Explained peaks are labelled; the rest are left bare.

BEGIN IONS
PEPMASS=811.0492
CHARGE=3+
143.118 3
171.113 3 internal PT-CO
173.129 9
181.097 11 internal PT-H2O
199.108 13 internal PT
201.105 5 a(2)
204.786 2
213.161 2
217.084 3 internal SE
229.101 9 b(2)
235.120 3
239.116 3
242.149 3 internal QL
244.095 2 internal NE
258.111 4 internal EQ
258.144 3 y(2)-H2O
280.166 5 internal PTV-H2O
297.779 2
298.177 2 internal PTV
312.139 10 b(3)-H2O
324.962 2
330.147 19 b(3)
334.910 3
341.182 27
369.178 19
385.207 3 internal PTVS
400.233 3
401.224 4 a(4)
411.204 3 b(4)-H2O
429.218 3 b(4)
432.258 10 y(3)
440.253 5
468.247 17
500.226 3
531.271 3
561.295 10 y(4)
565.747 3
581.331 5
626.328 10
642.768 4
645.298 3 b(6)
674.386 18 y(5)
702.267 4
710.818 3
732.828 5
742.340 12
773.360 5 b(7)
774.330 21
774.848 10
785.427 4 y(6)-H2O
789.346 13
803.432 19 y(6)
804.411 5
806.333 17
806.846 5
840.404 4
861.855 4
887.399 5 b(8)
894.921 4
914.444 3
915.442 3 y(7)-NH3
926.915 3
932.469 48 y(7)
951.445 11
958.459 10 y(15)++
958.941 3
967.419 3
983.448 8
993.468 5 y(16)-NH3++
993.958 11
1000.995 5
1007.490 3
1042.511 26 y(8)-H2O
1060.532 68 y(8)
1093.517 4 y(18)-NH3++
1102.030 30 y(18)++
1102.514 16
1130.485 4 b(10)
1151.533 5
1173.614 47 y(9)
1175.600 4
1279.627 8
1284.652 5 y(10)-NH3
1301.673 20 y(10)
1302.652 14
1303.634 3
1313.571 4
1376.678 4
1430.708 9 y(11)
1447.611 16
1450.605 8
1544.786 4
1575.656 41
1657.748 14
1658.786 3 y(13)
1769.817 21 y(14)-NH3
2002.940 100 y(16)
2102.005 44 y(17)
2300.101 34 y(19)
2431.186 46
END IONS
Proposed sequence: MPTVSEQNNEQLQEELEREK, probability 99%
PTMs: none | Monoisotopic mass: 2430.1333 Da | Bonds covered: 17 of 19 | Taxon: Trichoplusia ni | Precursor neutral mass: 2430.126 Da | Order not shown by the fragments: R18-K20

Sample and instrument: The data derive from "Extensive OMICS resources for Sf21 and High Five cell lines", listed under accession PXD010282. The study's record names Spodoptera frugiperda and Trichoplusia ni. The sample: strain: High Five; material: cells; extract: tryptic peptides, high pH reversed-phase prefractionated; method: MaxQuant Andromeda peak list, HCD FTMS. The proteins were cleaved with trypsin. These are deconvoluted peaks, so an ion of higher charge, the precursor included, can appear at its 1+ m/z.